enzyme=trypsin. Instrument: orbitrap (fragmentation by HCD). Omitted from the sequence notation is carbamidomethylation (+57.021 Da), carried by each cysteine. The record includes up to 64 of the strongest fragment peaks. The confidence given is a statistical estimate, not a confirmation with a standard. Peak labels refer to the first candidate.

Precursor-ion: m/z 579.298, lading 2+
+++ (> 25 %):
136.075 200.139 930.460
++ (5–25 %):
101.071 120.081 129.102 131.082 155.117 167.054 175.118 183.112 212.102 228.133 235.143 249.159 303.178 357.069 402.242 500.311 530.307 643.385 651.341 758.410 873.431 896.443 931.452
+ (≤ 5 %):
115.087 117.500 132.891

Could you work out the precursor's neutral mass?
Take the m/z, subtract 1.00728, multiply what remains by 2, and you get 1156.581 Da.

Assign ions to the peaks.
y1 (175.118) | y3 (303.178) | y4 (402.242) | y5 (530.307) | y6 (643.385) | y7 (758.410) | y8 (873.431) | y9 (930.460) | b2 (228.133) | a2 (200.139) | Imm-Q (101.071)

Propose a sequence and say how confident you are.
NLGDDLQVGAR (prob. 0.99)

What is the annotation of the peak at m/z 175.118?
It is y1 at m/z 175.118: the last residue (R), charge 1+.

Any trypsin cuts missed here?
Zero.

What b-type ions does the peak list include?
b2.

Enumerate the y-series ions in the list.
y1, y3, y4, y5, y6, y7, y8 and y9.